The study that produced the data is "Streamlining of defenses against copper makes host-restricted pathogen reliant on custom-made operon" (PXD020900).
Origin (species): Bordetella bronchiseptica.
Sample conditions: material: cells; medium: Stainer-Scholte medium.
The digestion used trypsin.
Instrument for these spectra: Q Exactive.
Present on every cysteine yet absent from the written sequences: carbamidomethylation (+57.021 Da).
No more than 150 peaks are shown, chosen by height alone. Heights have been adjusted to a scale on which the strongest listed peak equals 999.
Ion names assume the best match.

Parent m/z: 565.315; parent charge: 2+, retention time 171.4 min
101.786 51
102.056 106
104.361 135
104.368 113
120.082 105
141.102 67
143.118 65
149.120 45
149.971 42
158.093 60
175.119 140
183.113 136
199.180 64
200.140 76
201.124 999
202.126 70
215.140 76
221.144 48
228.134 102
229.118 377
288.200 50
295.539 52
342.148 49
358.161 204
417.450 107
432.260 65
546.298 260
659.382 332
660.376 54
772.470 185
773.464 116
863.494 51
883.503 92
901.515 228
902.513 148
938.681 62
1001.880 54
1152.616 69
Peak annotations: 175.119: y1 +R | 288.200: y2 +I | 432.260: y4 +SG | 546.298: y5 +N | 659.382: y6 +L | 772.470: y7 +L | 901.515: y8 +E | 229.118: b2 +DL | 358.161: b3 +E | 158.093: y1-NH3 | 883.503: y8-H2O | 201.124: a2 | 200.140: int. LN-CO | 228.134: int. LN | 102.056: immonium E | 202.126: a2 13C | 902.513: y8 13C
Best match: DLELLNSGIR 99%
Modifications: none
Calculated monoisotopic mass: 1128.6139 Da
Explained intensity: 69%
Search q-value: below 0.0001
From protein: Argininosuccinate synthase (argG, Q7WKW7)
Species: Bordetella bronchiseptica
Observed mass: 1128.615 Da
Order not shown by the fragments: D1-L2, S7-G8